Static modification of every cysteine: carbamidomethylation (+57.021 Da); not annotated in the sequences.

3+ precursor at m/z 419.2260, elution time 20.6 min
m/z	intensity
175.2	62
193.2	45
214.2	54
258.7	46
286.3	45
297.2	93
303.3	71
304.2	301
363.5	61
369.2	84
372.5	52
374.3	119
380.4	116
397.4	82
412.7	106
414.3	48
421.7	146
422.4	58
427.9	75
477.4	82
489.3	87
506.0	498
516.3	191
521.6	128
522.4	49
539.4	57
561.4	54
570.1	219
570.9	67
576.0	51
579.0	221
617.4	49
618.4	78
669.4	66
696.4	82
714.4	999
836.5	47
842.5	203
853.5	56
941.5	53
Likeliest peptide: VNTVKPTPDER, probability 99%
Elemental formula: C53H90N16O19
Precursor error: -0.5 ppm
Explained intensity: 54%
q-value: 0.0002
Neutral mass: 1254.656 Da
Ion assignments: 175.2 -> y1, 214.2 -> b2, 258.7 -> y4++, 286.3 -> y2-H2O, 297.2 -> b3-H2O, 304.2 -> y2, 414.3 -> b4, 421.7 -> y7++, 516.3 -> y4, 521.6 -> y9++, 579.0 -> y10++, 617.4 -> y5, 696.4 -> y6-H2O, 714.4 -> y6, 842.5 -> y7, 941.5 -> y8

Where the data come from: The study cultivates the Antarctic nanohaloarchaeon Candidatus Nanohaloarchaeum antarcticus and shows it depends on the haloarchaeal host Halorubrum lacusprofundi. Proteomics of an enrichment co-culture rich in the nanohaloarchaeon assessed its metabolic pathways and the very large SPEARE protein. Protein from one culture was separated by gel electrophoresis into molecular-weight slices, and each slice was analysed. Conditions of this sample: run type: fraction series; organism: Candidatus Nanohaloarchaeum antarcticus with Halorubrum lacusprofundi (enrichment co-culture); material: cells (whole cell protein extract); extract: SDS-PAGE gel slice, in-gel trypsin digest; fraction: gel slice 52-95 kDa. The proteins were cleaved with trypsin. Run on Orbitrap Fusion Lumos. Fragment tolerance: 0.5 m/z.